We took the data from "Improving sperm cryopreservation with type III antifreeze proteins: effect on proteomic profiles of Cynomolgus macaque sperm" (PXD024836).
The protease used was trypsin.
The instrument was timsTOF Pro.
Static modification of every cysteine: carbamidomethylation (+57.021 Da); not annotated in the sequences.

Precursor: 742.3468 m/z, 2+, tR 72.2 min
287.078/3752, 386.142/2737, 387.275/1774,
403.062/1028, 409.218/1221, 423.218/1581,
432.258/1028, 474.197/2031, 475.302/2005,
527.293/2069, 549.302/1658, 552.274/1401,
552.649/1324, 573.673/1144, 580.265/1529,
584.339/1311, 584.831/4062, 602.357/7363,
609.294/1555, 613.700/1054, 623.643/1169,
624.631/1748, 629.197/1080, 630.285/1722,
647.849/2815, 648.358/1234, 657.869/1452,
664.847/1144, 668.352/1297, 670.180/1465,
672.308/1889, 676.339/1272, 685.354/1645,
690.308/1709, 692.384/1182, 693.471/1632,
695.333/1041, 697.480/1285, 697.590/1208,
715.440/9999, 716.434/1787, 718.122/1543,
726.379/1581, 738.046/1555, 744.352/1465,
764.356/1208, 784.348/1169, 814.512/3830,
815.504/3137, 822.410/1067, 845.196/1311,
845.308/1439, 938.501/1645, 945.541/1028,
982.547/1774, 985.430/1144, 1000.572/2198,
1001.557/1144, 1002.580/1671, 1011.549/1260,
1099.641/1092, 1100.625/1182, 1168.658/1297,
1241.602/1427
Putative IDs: {"GCS[Phospho]VGEVLQSVLR": "high"}
Elemental formula: C58H103N18O23PS | Monoisotopic mass: 1482.6902 Da | Bond coverage: 5 of 12 | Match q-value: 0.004
Annotation: b_3-H3PO4 = 287.078, b_4-H3PO4 = 386.142, y_11-H3PO4++ = 584.831, y_5 = 602.357, y_12-H3PO4++ = 664.847, b_6 = 670.180, y_6 = 715.440, y_7 = 814.512, y_9 = 1000.572, y_10 = 1099.641, y_11-H3PO4 = 1168.658